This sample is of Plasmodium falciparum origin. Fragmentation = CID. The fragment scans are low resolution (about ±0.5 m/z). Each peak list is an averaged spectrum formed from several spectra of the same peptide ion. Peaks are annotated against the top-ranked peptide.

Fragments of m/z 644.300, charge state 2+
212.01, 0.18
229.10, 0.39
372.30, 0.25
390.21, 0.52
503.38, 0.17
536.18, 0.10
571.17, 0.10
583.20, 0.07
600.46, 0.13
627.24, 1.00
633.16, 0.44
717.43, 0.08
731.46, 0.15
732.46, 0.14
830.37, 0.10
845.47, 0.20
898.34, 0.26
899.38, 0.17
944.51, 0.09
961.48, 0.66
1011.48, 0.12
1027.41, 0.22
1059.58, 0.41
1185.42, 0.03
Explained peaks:
212.01 b2-17
229.10 b2
372.30 y3-18
390.21 y3
503.38 y4
731.46 y6
845.47 y7
898.34 b8
899.38 b8 iso1
1027.41 b9
1059.58 y9
Peptide matches:
#1 NNVDNNNIENK, 0.99
PTMs: none
Calculated mass: 1286.5851 Da
Share of listed intensity explained: 49%
Bond coverage: 6 of 10
Order not shown by the fragments: V3-D4, N10-K11